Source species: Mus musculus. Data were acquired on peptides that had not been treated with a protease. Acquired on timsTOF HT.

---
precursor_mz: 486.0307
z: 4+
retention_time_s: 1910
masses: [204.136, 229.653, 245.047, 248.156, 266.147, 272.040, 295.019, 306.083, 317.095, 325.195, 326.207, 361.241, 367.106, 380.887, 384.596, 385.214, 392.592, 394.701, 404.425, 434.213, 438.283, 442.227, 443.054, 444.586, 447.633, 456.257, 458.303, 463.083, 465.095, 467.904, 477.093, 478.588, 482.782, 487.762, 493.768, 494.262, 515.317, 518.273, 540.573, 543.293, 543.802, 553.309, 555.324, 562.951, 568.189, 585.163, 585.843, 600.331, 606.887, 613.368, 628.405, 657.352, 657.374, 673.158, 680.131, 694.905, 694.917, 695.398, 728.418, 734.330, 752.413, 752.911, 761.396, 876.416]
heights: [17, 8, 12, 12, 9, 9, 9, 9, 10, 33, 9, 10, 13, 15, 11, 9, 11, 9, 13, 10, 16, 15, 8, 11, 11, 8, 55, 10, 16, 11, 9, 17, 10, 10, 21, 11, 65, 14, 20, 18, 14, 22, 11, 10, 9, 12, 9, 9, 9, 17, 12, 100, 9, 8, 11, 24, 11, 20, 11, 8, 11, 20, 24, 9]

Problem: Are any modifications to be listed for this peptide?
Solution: Nope.

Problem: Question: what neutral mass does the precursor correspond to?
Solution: Mass (neutral) 1940.094 Da, computed as (m/z − 1.00728) × 4.

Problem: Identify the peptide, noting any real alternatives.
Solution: RPAIDYNRVLDLGPITK
Match confidence: 99%

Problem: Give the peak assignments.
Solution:
m/z 657.352: b11^2+
m/z 515.317: y5
m/z 458.303: y4
m/z 325.195: b3
m/z 694.905: y12^2+
m/z 553.309: b5
m/z 493.768: b8^2+
m/z 752.911: y13^2+ M+1
m/z 543.293: b9^2+
m/z 613.368: y11^2+
m/z 438.283: b4
m/z 248.156: y2
m/z 628.405: y6
m/z 752.413: y13^2+
m/z 434.213: internal YNR
m/z 361.241: y3
m/z 229.653: y4^2+